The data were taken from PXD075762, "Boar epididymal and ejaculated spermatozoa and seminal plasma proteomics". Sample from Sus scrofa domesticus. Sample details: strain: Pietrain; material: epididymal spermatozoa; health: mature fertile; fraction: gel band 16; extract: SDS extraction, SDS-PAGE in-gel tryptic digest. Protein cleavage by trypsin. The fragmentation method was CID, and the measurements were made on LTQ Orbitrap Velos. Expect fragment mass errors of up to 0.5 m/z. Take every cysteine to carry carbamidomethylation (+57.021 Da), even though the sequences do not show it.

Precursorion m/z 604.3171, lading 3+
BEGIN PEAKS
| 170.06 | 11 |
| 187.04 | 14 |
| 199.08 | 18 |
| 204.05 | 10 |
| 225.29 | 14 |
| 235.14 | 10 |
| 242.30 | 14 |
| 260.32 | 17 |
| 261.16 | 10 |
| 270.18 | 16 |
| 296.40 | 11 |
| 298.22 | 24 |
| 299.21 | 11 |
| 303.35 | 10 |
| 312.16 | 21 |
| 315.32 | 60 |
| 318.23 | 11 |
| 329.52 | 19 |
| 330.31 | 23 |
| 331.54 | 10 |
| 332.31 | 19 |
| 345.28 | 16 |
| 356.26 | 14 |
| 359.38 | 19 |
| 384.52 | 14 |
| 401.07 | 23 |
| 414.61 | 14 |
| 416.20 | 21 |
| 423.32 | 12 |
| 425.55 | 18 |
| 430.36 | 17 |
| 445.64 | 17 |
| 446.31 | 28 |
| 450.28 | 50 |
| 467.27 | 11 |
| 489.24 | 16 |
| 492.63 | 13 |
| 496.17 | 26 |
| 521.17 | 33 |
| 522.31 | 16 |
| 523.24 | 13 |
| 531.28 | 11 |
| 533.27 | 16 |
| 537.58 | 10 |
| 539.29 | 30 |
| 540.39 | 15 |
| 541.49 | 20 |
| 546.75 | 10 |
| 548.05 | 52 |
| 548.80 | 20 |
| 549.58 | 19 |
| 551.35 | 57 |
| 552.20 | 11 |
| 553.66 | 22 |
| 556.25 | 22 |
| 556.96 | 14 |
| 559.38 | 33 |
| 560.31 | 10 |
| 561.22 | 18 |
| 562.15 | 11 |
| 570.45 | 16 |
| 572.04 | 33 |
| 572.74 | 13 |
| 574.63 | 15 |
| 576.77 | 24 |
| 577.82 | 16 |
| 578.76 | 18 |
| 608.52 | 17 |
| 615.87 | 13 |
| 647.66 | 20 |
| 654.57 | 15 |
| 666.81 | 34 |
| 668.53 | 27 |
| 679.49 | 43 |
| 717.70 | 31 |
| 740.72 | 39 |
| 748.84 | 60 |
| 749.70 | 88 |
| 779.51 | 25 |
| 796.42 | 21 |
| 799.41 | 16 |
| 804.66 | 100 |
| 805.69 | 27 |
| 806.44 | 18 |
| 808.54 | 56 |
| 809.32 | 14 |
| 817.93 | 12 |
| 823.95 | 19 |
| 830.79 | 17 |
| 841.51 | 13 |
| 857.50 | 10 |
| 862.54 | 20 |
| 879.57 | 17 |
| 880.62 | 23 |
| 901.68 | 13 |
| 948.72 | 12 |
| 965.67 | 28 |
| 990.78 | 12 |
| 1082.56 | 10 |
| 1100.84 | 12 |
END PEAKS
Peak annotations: y4 at 446.31, y5 +L at 559.38, y14^2 at 748.84, b2 +WQ at 315.32, y10 or b9 at 1082.56, y5 iso1 at 560.31
Top hit: WQGM(ox)IPHDTAVLLTGR, 0.60
Neutral mass: 1809.929 Da